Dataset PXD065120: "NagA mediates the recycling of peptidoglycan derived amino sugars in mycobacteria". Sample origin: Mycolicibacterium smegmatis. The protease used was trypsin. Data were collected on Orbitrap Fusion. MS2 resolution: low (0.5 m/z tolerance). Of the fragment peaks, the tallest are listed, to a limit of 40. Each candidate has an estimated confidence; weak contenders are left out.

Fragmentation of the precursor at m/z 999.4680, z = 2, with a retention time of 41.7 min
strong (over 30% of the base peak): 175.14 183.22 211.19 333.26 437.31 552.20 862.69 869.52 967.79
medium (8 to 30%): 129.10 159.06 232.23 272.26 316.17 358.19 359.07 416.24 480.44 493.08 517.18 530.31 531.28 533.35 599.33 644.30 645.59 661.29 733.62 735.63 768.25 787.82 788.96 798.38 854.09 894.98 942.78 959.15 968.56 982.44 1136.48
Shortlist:
1) PLFGDNGSGM(ox)HAHQSLWK (confidence 98%)
PTMs: oxidation on M10 | Chemical formula: C88H128N26O26S | Precursor mass error: +0.0 ppm | Intensity explained: 34% | Bonds covered: 9 of 17 | Protein: Glutamine synthetase (glnA, A0R079) | Species: Mycolicibacterium smegmatis
Labelled peaks: 211.19 [b2], 183.22 [a2], 333.26 [y2], 869.52 [y7], 530.31 [b5], 533.35 [y4], 129.10 [y1-18], 661.29 [y5], 159.06 [W immonium], 1136.48 [y9-17], 358.19 [b3], 644.30 [b6], 798.38 [y6], 316.17 [y2-17]